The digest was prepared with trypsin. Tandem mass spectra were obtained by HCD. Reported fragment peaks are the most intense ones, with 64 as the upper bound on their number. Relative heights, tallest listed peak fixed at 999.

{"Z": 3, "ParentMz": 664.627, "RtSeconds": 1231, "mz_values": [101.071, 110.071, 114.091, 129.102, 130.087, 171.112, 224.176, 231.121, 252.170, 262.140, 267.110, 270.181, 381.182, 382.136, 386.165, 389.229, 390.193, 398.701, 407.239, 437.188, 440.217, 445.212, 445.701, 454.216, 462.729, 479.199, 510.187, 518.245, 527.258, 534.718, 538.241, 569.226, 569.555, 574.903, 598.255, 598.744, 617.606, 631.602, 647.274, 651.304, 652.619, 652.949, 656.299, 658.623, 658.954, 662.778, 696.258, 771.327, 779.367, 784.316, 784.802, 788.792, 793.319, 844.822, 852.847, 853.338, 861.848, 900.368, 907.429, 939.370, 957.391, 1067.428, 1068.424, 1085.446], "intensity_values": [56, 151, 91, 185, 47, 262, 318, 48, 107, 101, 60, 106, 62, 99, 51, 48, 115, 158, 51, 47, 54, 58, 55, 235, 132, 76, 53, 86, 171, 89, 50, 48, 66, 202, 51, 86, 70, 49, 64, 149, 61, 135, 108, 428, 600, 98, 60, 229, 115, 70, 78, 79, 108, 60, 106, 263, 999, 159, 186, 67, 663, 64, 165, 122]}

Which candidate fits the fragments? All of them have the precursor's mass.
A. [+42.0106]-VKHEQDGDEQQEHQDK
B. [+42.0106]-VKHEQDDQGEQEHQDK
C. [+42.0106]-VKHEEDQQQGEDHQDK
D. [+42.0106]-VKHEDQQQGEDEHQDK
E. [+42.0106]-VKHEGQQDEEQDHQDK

D; [+42.0106]-VKHEDQQQGEDEHQDK.

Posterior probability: 99%
Peak labels: 861.848 y14^2, 957.391 y8, 658.954 parent-17^3, 658.623 parent-18^3, 853.338 y14-17^2, 454.216 b7^2, 771.327 y6, 574.903 y14^3, 907.429 b7, 129.102 y1-18, 527.258 y4, 1068.424 y9-17, 900.368 y7, 110.071 immonium H, 651.304 b5, 1085.446 y9, 390.193 y3, 779.367 b6, 793.319 y13^2, 656.299 y5, 252.170 b2-18, 270.181 b2, 852.847 y14-18^2, 262.140 y2, 382.136 int. HED, 662.778 y11-17^2, 114.091 a1, 534.718 y9-17^2, 598.744 y10-17^2, 518.245 b8^2, 784.802 y13-17^2, 479.199 y8^2, 784.316 y13-18^2, 939.370 y8-18, 1067.428 y9-18, 381.182 b6-18^2, 267.110 int. HE, 445.212 b7-18^2, 101.071 immonium Q, 445.701 b7-17^2, 386.165 y6^2, 407.239 b3, 598.255 y10-18^2, 538.241 b9-17^2, 389.229 b3-18, 130.087 y1-17